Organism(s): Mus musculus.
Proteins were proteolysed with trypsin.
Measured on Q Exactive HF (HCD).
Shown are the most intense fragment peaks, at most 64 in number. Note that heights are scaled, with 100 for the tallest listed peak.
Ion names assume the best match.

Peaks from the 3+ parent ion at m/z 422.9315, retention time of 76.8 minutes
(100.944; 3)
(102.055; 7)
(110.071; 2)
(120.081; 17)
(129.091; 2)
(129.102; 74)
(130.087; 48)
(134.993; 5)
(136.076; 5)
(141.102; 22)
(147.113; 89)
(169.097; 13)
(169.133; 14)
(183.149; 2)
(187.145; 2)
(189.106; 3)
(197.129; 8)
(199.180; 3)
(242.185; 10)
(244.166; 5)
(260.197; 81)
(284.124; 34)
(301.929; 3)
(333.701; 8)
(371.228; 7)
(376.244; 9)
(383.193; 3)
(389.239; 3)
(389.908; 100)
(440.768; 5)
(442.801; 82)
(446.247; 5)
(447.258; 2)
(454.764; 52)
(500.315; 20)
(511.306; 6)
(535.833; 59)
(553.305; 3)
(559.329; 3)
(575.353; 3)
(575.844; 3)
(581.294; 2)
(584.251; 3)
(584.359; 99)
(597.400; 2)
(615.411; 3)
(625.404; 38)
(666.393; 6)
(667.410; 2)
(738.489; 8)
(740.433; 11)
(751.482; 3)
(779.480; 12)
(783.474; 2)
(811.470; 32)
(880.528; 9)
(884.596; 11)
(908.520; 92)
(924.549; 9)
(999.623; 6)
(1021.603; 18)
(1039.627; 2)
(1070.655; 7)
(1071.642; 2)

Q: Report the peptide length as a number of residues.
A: Residues: 11.

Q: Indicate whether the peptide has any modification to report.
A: No, none.

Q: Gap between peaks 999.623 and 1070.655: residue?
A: Between the peaks lies a gap of 71.032, matching alanine (A), for which the residue mass is 71.037.

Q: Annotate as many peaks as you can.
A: y(1)+ +K (147.113), y(2)+ +I (260.197), y(3)+ +E (389.239), y(5)+ +LI (615.411), y(7)+ +LR (884.596), y(7)++ (442.801), y(8)+ +D (999.623), y(8)++ (500.315), y(9)+ +A (1070.655), y(9)++ (535.833), y(10)++ +P (584.359), y(10)+++ (389.908), b(2)+ +VP (197.129), b(4)+ +AD (383.193), y(1)-H2O+ (129.102), y(1)-NH3+ (130.087), y(2)-H2O+ (242.185), y(3)-H2O+ (371.228), y(5)-H2O+ (597.400), y(10)-H2O++ (575.353), y(10)-NH3++ (575.844), a(2)+ (169.133), internal PA-CO (141.102), internal PA (169.097), internal PAD (284.124), internal PADLRL (666.393), immonium E (102.055)

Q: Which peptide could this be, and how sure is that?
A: VPADLRLIEIK
How sure: 0.99